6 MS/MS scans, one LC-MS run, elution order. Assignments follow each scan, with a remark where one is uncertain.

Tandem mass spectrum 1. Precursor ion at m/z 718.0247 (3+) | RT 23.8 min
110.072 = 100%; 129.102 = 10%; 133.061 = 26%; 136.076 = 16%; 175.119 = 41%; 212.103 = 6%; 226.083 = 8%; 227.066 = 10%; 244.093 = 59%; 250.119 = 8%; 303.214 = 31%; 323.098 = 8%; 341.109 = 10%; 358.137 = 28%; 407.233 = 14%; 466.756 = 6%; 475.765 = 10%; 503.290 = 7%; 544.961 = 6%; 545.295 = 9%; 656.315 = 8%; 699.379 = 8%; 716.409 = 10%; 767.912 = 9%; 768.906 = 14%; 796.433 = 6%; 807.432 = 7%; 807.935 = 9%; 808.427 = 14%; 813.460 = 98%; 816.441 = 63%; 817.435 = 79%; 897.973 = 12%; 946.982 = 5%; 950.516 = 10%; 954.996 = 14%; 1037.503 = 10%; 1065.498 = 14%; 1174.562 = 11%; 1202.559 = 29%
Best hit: unassigned

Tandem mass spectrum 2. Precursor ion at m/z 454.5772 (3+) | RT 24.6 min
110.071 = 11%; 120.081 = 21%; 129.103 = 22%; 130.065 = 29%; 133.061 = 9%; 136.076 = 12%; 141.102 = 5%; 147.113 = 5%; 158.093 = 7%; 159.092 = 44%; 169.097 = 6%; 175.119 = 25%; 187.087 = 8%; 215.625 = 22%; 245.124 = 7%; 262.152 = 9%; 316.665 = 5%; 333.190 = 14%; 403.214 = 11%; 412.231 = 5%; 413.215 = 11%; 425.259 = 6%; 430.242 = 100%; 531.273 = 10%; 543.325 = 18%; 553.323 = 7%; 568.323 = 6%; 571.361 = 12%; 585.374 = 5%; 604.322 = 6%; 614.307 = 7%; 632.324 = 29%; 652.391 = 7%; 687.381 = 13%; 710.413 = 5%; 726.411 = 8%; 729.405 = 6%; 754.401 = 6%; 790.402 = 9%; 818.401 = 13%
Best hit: RVM(+15.99)QTWLPASR isolated at M+1
Match probability: 0.99
What each peak is: 175.119 (y1) | 262.152 (y2) | 333.190 (y3) | 430.242 (y4) | 215.625 (y4++) | 543.325 (y5) | 729.405 (y6) | 403.214 (b3) | 531.273 (b4) | 632.324 (b5) | 316.665 (b5++) | 818.401 (b6) | 158.093 (y1-NH3) | 245.124 (y2-NH3) | 412.231 (y4-H2O) | 413.215 (y4-NH3) | 120.081 (b2-NH3++) | 568.323 (b5-CH4SO) | 614.307 (b5-H2O) | 754.401 (b6-CH4SO) | 604.322 (a5) | 790.402 (a6) | 141.102 (internal-PA-CO) | 169.097 (internal-PA) | 159.092 (W immonium)

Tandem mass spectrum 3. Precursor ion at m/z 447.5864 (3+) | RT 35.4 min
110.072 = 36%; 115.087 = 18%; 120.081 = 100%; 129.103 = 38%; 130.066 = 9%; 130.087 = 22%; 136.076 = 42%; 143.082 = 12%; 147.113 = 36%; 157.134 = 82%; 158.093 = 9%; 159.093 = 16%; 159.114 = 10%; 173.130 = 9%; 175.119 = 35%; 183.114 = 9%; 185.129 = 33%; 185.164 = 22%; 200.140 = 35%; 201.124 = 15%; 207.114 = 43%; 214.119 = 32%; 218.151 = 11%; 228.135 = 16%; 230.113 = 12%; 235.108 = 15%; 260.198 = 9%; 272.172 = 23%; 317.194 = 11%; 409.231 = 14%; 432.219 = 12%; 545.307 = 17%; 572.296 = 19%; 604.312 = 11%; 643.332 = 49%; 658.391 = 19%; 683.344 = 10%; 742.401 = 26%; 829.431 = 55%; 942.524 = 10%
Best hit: ALVNLSVAYHPR isolated at M+1
Match probability: 0.95
What each peak is: 175.119 (y1) | 272.172 (y2) | 409.231 (y3) | 572.296 (y4) | 643.332 (y5) | 742.401 (y6) | 829.431 (y7) | 942.524 (y8) | 185.129 (b2) | 158.093 (y1-NH3) | 157.134 (a2) | 173.130 (internal-LS-CO) | 183.114 (internal-LS-H2O) | 200.140 (internal-NL-CO) | 201.124 (internal-LS) | 207.114 (internal-AY-CO) | 214.119 (internal-VN) | 228.135 (internal-NL) | 235.108 (internal-AY) | 110.072 (H immonium) | 136.076 (Y immonium)

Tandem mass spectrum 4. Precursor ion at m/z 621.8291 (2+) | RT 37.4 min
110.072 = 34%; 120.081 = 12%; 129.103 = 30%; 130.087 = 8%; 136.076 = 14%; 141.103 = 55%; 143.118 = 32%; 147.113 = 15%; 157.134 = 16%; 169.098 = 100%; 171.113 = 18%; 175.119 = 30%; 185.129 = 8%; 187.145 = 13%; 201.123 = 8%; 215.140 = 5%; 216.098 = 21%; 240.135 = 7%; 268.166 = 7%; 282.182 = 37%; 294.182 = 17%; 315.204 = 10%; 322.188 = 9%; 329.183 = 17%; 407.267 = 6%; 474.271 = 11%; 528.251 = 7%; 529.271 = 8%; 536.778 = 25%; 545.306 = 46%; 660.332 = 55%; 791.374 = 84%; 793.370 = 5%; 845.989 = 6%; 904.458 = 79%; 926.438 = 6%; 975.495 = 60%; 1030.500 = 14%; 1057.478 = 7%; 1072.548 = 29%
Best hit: VAPALMDAAVER
Match probability: 0.99
What each peak is: 175.119 (y1) | 474.271 (y4) | 545.306 (y5) | 660.332 (y6) | 791.374 (y7) | 904.458 (y8) | 975.495 (y9) | 1072.548 (y10) | 536.778 (y10++) | 171.113 (b2) | 268.166 (b3) | 143.118 (a2) | 141.103 (internal-AP-CO) | 157.134 (internal-AL-CO) | 169.098 (internal-AP) | 185.129 (internal-AL) | 240.135 (internal-APA) | 282.182 (internal-PAL) | 528.251 (internal-PALMD)

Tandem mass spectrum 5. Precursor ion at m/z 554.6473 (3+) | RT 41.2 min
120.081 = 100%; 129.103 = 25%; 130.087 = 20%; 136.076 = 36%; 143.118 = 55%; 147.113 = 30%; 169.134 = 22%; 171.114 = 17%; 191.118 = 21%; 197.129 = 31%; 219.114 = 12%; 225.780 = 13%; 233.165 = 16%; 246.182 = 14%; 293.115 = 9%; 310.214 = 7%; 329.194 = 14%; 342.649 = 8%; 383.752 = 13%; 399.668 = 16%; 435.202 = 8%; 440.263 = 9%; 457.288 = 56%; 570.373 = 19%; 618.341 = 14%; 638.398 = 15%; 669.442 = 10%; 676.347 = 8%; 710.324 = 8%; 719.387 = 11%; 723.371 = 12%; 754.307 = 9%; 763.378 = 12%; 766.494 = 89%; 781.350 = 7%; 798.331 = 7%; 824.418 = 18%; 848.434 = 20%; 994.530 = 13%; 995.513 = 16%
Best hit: FAYEQAAIPVIPGRK isolated at M+2
Match probability: 0.99
What each peak is: 147.113 (y1) | 457.288 (y4) | 570.373 (y5) | 669.442 (y6) | 766.494 (y7) | 383.752 (y7++) | 219.114 (b2) | 781.350 (b7) | 129.103 (y1-H2O) | 130.087 (y1-NH3) | 440.263 (y4-NH3) | 191.118 (a2) | 169.134 (internal-PV-CO) | 197.129 (internal-PV) | 293.115 (internal-YE) | 310.214 (internal-IPV) | 120.081 (F immonium) | 136.076 (Y immonium)

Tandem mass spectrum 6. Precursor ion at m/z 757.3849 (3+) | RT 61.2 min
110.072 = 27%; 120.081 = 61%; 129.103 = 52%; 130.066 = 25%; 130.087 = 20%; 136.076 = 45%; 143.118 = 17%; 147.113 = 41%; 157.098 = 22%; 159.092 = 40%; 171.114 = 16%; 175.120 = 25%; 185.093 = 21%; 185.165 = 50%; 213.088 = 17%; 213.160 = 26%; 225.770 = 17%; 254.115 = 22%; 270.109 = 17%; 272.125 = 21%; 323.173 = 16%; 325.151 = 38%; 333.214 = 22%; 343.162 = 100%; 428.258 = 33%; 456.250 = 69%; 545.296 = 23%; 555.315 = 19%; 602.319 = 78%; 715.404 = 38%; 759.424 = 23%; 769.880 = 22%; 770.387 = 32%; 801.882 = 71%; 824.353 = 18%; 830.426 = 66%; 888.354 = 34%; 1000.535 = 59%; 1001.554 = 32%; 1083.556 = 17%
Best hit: IVPATAIPDGWM(+15.99)GLDVGPDSIK isolated at M+2
Match probability: 0.75
Alternatives: IVPATAIPDGW(+15.99)MGLDVGPDSIK isolated at M+2 [0.10]
The site of the modification is ambiguous.
What each peak is (top candidate): 147.113 (y1) | 715.404 (y7) | 830.426 (y8) | 1000.535 (y10) | 801.882 (y15++) | 213.160 (b2) | 129.103 (y1-H2O) | 130.087 (y1-NH3) | 769.880 (y15-CH4SO++) | 185.165 (a2) | 270.109 (internal-PDG) | 272.125 (internal-DVG) | 159.092 (W immonium) | 770.387 (y15-CH4SO++ iso1)

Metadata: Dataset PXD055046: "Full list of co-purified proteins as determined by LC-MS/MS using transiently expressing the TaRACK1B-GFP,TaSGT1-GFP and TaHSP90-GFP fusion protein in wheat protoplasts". Sample organism: Triticum aestivum. Sample details: material: protoplasts; genotype: transient expression of TaSGT1-GFP; treatment: bait TaSGT1-GFP; time: 16 h after transfection; extract: immunoprecipitation eluate. Digested with trypsin. MS2 fragmentation method: HCD.